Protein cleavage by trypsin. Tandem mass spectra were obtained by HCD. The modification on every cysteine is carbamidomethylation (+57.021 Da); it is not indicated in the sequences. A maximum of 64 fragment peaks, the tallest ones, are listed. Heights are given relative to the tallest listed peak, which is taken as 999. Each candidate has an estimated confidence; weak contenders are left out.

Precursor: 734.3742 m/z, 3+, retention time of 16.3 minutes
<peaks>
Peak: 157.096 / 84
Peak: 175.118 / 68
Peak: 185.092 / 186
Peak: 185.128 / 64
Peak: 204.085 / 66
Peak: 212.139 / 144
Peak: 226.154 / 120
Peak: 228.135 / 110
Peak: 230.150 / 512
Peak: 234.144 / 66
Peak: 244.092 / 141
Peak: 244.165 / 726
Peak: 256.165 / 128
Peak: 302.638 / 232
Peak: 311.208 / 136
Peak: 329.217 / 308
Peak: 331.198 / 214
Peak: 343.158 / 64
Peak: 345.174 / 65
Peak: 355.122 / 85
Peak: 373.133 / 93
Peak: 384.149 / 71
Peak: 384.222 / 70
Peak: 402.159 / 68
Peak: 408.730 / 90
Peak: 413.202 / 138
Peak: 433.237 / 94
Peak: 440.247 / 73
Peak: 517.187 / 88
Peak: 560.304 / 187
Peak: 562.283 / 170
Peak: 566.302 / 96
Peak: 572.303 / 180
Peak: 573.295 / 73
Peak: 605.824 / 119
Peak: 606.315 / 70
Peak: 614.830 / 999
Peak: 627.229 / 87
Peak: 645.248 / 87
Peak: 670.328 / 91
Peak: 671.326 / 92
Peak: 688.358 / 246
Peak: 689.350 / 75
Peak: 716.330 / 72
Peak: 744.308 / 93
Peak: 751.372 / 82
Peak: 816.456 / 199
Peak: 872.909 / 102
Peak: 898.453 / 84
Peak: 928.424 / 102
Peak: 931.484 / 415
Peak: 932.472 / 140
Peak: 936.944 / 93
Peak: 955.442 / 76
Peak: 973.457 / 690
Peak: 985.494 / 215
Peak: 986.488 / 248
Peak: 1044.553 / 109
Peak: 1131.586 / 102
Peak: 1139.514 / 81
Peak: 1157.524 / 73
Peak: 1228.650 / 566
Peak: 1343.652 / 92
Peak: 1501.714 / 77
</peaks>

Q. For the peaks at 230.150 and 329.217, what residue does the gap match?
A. Between the peaks lies a gap of 99.067, matching valine (V), for which the residue mass is 99.068.

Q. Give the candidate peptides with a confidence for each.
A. TKVQDQSADPSIDKQSAASPK (confident, 99%)

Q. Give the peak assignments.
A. y3-H2O++ = 157.096 | PS internal = 185.092 | b2-H2O+ = 212.139 | y2-H2O+ = 226.154 | y5-H2O++ = 228.135 | b2+ = 230.150 | QD internal = 244.092 | y2+ = 244.165 | b3-H2O+ = 311.208 | b3+ = 329.217 | y3+ = 331.198 | VQD internal = 343.158 | y4-H2O+ = 384.222 | DQSA internal = 402.159 | y8++ = 408.730 | DPSI internal = 413.202 | b4-NH3+ = 440.247 | y6+ = 560.304 | y11++ = 566.302 | b5+ = 572.303 | y12-H2O++ = 605.824 | y12-NH3++ = 606.315 | y12++ = 614.830 | y7-NH3+ = 671.326 | y7+ = 688.358 | y15++ = 751.372 | y8+ = 816.456 | y17++ = 872.909 | y18-NH3++ = 928.424 | y9+ = 931.484 | y18++ = 936.944 | b9-H2O+ = 955.442 | b9+ = 973.457 | y19++ = 986.488 | y10+ = 1044.553 | y11+ = 1131.586 | b11-H2O+ = 1139.514 | b11+ = 1157.524 | y12+ = 1228.650

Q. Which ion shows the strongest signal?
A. The peak at m/z 614.830 is assigned to y12++, which represents the last 12 residues (PSIDKQSAASPK), charge 2+.

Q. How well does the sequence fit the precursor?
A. The expected m/z is 734.3730, making the error +1.6 ppm.

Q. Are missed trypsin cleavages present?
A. Number missed: 2, directly after K2 and K14.

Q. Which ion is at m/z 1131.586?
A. Peak at m/z 1131.586, assigned y11+: the last 11 residues (SIDKQSAASPK), charge 1+.